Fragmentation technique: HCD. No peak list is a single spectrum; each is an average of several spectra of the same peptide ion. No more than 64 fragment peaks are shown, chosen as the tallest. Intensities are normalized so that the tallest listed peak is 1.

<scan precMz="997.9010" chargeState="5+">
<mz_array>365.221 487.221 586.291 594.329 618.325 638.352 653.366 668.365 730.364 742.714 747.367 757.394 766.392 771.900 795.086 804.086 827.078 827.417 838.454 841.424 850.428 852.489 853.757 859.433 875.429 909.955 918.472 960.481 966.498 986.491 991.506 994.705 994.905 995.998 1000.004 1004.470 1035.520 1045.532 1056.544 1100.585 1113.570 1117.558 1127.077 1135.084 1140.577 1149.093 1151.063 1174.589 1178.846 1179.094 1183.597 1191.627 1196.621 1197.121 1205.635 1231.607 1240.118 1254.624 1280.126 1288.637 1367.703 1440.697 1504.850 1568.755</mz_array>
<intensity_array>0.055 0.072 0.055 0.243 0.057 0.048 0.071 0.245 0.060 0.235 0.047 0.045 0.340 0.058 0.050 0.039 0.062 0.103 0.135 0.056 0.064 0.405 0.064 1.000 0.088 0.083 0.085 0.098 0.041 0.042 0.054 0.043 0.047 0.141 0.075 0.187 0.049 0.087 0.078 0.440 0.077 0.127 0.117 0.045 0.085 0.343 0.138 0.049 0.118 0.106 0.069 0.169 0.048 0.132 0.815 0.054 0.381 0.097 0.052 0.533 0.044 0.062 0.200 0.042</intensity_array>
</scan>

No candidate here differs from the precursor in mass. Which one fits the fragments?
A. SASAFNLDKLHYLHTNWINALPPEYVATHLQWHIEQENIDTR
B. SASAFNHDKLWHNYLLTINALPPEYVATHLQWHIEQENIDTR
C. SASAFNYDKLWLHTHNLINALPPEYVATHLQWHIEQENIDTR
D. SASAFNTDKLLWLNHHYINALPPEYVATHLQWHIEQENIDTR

Choice D (SASAFNTDKLLWLNHHYINALPPEYVATHLQWHIEQENIDTR).

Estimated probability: 99%
Labelled peaks: internal-PPEY (487.221) | internal-PPEYV (586.291) | y5 (618.325) | b19+++ (742.714) | y6 (747.367) | b20+++ (766.392) | b21+++ (804.086) | y20+++ (827.078) | y20+++ M+1 (827.417) | y13++ (841.424) | y21+++ (859.433) | y7 (875.429) | y14++ (909.955) | b16++ (918.472) | y15++ (960.481) | y16++ (995.998) | b17++ (1000.004) | y8 (1004.470) | b10 (1035.520) | y17++ (1045.532) | b18++ (1056.544) | b19++ (1113.570) | y9 (1117.558) | y18++ (1127.077) | b20-NH3++ (1140.577) | b20++ (1149.093) | b21-H2O++ (1196.621) | b21-NH3++ (1197.121) | b21++ (1205.635) | y20-NH3++ (1231.607) | y20++ (1240.118) | y10 (1254.624) | y21-NH3++ (1280.126) | y21++ (1288.637) | y11 (1440.697) | y12 (1568.755)